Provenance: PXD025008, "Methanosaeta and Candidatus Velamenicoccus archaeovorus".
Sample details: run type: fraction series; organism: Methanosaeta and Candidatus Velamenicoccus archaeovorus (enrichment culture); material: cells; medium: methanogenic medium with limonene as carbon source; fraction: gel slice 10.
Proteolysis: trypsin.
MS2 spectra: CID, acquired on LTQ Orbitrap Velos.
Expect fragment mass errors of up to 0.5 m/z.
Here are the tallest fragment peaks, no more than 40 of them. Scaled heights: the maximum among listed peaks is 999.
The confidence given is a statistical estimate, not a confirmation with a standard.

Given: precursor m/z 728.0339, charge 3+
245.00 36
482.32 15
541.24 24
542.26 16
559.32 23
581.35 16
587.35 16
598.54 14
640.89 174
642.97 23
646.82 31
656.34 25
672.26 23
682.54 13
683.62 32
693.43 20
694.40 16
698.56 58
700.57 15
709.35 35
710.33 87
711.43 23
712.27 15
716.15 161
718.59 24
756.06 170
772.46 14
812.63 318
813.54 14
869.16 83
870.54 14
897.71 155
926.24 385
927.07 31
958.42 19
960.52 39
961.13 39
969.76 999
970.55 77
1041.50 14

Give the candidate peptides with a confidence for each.
DESGGLIDTVTDREILSAYK 99%

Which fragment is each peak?
b2 = 245.00 | b6-H2O = 541.24 | b6 = 559.32 | y18-H2O+++ = 640.89 | y18+++ = 646.82 | b7 = 672.26 | y12++ = 698.56 | y13++ = 756.06 | y14++ = 812.63 | y15++ = 869.16 | y16++ = 897.71 | y17++ = 926.24 | y18-H2O++ = 960.52 | y18++ = 969.76

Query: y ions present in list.
y12, y13, y14, y15, y16, y17 and y18.

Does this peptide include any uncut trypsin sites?
Missed sites: 1, after R13.